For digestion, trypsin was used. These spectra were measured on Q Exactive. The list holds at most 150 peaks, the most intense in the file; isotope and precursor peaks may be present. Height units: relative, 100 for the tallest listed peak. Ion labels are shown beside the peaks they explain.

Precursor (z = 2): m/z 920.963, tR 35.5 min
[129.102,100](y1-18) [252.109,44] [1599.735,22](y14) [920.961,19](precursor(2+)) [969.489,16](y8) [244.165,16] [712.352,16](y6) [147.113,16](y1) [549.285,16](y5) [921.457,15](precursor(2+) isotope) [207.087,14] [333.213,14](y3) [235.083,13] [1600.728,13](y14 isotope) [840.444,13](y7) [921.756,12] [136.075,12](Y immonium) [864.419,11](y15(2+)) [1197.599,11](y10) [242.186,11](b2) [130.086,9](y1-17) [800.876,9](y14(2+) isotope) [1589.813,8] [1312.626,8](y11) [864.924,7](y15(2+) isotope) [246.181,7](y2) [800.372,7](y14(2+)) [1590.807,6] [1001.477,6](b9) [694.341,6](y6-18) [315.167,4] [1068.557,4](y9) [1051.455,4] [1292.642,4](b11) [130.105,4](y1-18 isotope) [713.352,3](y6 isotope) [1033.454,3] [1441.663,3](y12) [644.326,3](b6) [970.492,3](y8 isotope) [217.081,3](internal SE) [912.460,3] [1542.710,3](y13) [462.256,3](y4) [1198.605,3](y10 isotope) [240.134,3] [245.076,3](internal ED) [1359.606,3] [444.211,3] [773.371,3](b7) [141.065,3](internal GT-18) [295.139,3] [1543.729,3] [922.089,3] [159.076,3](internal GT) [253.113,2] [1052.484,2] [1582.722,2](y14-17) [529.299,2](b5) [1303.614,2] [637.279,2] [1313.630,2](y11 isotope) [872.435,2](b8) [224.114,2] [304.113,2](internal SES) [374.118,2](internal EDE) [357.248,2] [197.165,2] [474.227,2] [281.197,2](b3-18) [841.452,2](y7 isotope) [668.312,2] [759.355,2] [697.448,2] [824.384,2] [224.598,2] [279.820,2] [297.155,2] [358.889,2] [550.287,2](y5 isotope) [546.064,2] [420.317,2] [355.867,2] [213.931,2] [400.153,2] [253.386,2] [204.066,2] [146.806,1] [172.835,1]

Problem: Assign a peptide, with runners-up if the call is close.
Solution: LKGTEDEVEKYSESVK - 99%

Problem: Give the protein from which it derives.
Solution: Tropomyosin beta chain (Tpm2, P58774), residues 50 to 65.

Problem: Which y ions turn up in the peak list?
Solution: y1, y2, y3, y4, y5, y6, y7, y8, y9, y10, y11, y12, y13, y14 and y15.

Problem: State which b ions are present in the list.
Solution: b2, b5, b6, b7, b8, b9 and b11.